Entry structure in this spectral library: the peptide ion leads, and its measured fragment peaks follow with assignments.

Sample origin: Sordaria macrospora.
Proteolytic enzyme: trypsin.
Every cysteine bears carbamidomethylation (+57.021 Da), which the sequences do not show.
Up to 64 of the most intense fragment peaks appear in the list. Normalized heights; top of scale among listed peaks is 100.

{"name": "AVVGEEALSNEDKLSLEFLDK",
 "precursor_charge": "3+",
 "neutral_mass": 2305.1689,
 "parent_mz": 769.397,
 "msms": [[159.086,4],[171.113,100,"b2"],[171.149,5],[187.072,22,"int. GE"],[201.088,9,"int. EA"],[225.159,13],[226.118,4],[244.131,4,"y2-H2O"],[262.140,27,"y2"],[267.150,7],[270.181,8,"b3"],[286.138,13,"int. VGE"],[316.114,15,"int. GEE"],[327.201,4,"b4"],[357.177,4],[375.223,17,"y3"],[387.150,18,"int. GEEA"],[415.182,5,"int. VGEE"],[436.229,7],[441.202,3],[458.229,8],[472.246,3],[486.218,7],[500.235,9],[522.291,33,"y4"],[621.301,5],[651.331,15,"y5"],[687.334,4],[720.373,4],[738.324,18],[764.413,13,"y6"],[825.924,4,"y14++"],[826.430,13],[841.451,6],[851.454,37,"y7"],[861.953,16],[901.375,5],[926.471,13],[964.536,24,"y8"],[972.423,11],[973.415,13],[990.988,10],[1010.484,5,"y18-NH3++"],[1018.996,8,"y18++"],[1019.508,76],[1060.020,4,"y19-NH3++"],[1069.044,39],[1069.525,7],[1092.613,6,"y9"],[1186.538,4],[1187.572,4],[1207.650,10,"y10"],[1208.642,11],[1244.576,9],[1276.622,5],[1336.683,8,"y11"],[1373.647,4],[1450.727,15,"y12"],[1515.717,4],[1521.741,5],[1537.761,21],[1537.781,40,"y13"],[1539.751,5],[1651.848,10]]}
Est. probability: 99%

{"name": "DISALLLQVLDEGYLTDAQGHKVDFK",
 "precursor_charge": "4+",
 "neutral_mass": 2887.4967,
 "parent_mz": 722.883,
 "msms": [[199.176,7],[201.123,100,"a2"],[214.118,5],[227.138,5],[227.175,7,"int. LL"],[229.118,23,"b2"],[242.149,10,"int. LQ"],[245.076,6,"int. DE"],[254.149,2,"int. ISA-H2O"],[272.160,21,"int. ISA"],[294.181,29,"y2"],[298.140,8,"b3-H2O"],[302.098,6,"int. DEG"],[316.151,2,"b3"],[341.220,5,"int. LQV"],[355.233,6,"int. LLQ"],[357.248,2],[367.232,5],[369.176,12,"b4-H2O"],[385.243,12,"int. ISAL"],[387.185,7,"b4"],[409.208,6,"y3"],[482.261,5,"b5-H2O"],[498.327,6],[500.272,11,"b5"],[508.276,5,"y4"],[595.343,3,"b6-H2O"],[613.357,14,"b6"],[623.316,10,"y11++"],[626.380,2],[636.366,7,"y5"],[677.307,2],[684.344,3],[725.450,2],[726.437,9,"b7"],[761.884,6],[773.431,3,"y6"],[790.398,2],[830.458,10,"y7"],[853.533,3],[903.421,3,"y16-NH3++"],[912.430,5],[952.441,3],[953.573,2,"b9"],[959.967,5,"y17-NH3++"],[968.478,12,"y17++"],[977.501,5],[1029.550,18,"y9"],[1073.511,8,"y19-NH3++"],[1074.035,9],[1082.534,5],[1144.565,11,"y10"],[1195.618,2],[1245.616,16,"y11"],[1358.714,22,"y12"],[1359.698,7],[1529.668,3],[1578.796,25,"y14"],[1642.771,3],[1707.833,17,"y15"],[1822.849,33,"y16"],[1853.924,5],[2035.010,27,"y18"],[2276.139,10,"y20"]]}
Est. probability: 99%